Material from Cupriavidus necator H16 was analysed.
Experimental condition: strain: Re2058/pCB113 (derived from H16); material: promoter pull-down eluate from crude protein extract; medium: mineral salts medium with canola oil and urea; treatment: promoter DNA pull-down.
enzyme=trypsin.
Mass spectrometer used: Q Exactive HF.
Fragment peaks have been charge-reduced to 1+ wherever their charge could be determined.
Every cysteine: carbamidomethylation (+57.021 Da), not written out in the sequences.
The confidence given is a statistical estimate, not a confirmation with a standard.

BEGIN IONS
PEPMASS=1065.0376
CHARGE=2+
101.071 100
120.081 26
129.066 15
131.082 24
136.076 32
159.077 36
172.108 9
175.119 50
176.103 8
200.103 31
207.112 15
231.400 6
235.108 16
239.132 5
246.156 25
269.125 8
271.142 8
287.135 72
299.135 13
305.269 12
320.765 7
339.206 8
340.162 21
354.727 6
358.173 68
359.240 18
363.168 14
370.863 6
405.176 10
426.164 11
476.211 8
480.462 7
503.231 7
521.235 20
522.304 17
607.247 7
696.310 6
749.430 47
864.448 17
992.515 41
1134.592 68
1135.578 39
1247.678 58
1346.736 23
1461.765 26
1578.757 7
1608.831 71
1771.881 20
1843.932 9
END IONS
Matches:
1. SAQAYFDVLAAQDNLYLAR [99%]
Mods: none; Source protein: Cation/multidrug efflux system outer membrane porin (acrC5, Q0K7R6); Protein's organism: Cupriavidus necator; Order not shown by the fragments: S1-A2, N14-L15
Fragment annotation: 101.071 [imm Q], 120.081 [imm F], 131.082 [a2], 136.076 [imm Y], 159.077 [b2], 172.108 [internal AQ-CO], 175.119 [y1], 200.103 [internal AQ], 207.112 [internal AY-CO], 235.108 [internal AY], 246.156 [y2], 269.125 [b3-H2O], 271.142 [internal AQA], 287.135 [b3], 340.162 [b4-H2O], 358.173 [b4], 359.240 [y3], 363.168 [internal QAY], 426.164 [internal YFD], 503.231 [b5-H2O], 521.235 [b5], 522.304 [y4], 749.430 [y6], 864.448 [y7], 992.515 [y8], 1134.592 [y10], 1247.678 [y11], 1346.736 [y12], 1461.765 [y13], 1608.831 [y14], 1771.881 [y15]